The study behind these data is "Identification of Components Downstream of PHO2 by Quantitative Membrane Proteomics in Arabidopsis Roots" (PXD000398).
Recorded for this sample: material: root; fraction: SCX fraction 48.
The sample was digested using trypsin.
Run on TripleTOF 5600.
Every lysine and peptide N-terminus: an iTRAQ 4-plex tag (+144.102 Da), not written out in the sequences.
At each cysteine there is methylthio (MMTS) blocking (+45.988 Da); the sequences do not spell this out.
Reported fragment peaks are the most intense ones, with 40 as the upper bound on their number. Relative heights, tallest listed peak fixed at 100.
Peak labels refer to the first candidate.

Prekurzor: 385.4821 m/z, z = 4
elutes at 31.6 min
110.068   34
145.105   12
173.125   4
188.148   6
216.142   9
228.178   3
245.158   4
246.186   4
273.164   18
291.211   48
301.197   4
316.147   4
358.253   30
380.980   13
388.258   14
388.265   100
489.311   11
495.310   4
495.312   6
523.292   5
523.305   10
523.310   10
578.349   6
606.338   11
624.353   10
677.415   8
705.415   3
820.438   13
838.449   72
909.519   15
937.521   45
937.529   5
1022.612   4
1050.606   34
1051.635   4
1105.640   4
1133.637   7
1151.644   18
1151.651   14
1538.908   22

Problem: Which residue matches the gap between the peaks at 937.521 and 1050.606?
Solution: Gap of 113.085 observed, consistent with residue mass 113.084 for leucine or isoleucine (L/I).

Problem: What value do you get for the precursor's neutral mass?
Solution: (m/z − 1.00728) × 4 = 1537.899 Da.

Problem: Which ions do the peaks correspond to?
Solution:
  291.211 y1
  388.265 y2
  489.311 y3
  245.158 y3 2+
  216.142 b1
  273.164 b2
  523.310 b4
  624.353 b5
  838.449 b7
  937.521 b8
  1050.606 b9
  1151.651 b10
  606.338 b5-H2O
  705.415 b6-H2O
  820.438 b7-H2O
  1133.637 b10-H2O
  188.148 a1
  358.253 a3
  495.312 a4
  909.519 a8
  380.980 prec-H2O 4+
  1538.908 prec
  316.147 int. TVD
  110.068 immonium H

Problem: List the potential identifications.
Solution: AGIHTVDVLTPK, probability 99%

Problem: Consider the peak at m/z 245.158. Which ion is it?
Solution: m/z 245.158 is assigned as y3 2+, that is, the last 3 residues (TPK), charge 2+.

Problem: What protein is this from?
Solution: Pyrophosphate-energized vacuolar membrane proton pump 1 (AVP1, P31414), residues 567 to 578; number of other genes with the same peptide: 1.

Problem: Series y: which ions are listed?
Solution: y1, y2 and y3.

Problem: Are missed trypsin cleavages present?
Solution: Missed sites: 0.